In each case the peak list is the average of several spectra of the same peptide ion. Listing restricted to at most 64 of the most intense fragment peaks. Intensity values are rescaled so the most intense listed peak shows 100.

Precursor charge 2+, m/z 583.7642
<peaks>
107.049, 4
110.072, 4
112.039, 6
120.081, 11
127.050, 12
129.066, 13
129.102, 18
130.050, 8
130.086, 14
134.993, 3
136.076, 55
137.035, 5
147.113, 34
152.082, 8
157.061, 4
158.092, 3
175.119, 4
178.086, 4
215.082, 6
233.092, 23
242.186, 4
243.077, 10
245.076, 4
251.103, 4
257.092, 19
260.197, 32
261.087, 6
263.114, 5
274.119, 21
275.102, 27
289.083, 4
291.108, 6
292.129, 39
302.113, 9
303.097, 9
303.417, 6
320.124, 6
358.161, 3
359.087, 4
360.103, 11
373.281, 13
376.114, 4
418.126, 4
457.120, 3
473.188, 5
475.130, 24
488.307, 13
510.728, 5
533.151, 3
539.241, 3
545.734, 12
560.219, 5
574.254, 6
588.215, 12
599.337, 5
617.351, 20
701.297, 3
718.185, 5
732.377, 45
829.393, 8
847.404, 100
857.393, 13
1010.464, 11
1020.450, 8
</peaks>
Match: (ac)-NYDDEDILK, very high, 99%
Bond coverage: 8 of 8
Order not fixed by the main ion series: none
Peak annotations:
a1	129.07
y1-18	129.10
y1-17	130.09
immonium Y	136.08
y1	147.11
b1	157.06
y2-18	242.19
internal-DE	245.08
y2	260.20
a2	292.13
b2-18	302.11
b2-17	303.10
b2	320.12
internal-EDI	358.16
internal-DDE	360.10
y3	373.28
b3-17	418.13
internal-DEDI	473.19
internal-DDED	475.13
y4	488.31
b4-17	533.15
y5-18	599.34
y5	617.35
y6	732.38
y7-18	829.39
y7	847.40
y8	1010.46

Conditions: The material is from Escherichia coli. Peptides were fragmented with HCD.